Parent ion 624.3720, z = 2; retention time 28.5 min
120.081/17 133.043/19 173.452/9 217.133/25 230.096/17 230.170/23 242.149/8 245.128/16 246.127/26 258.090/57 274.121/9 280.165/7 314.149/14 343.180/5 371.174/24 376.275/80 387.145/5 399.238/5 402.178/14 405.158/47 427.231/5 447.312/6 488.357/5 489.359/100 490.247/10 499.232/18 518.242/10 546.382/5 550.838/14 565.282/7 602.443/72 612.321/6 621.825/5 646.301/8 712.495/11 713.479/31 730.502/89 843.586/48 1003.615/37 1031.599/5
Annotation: [(120.081, "F immonium"), (133.043, "C(cam) immonium"), (217.133, "a2"), (230.096, "PC(+57.02)-CO internal"), (230.170, "cleaved tag"), (242.149, "IQ internal"), (245.128, "b2"), (246.127, "C(+57.02)I-CO internal"), (258.090, "PC(+57.02) internal"), (274.121, "C(+57.02)I internal"), (371.174, "PC(+57.02)I internal"), (376.275, "y1"), (387.145, "b3-H2O"), (402.178, "C(+57.02)IQ internal"), (405.158, "b3"), (489.359, "y2"), (490.247, "a4"), (499.232, "PC(+57.02)IQ internal"), (518.242, "b4"), (550.838, "y7++"), (602.443, "y3"), (646.301, "b5"), (712.495, "y4-H2O"), (713.479, "y4-NH3"), (730.502, "y4"), (843.586, "y5"), (1003.615, "y6")]
Proposed sequence: FPC(+57.02)IQIIK(+229.16) (confidence 99%)
Elemental formula: C56[13C]4H99N12[15N]O13S | Theoretical neutral mass: 1246.7311 Da | Intensity explained: 91%

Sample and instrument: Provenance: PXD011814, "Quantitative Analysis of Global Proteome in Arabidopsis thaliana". The biological source of the sample is Arabidopsis thaliana. Sample details: material: seedling. The digest was prepared with trypsin. The peptide ions were fragmented by HCD; the mass spectrometer was Q Exactive.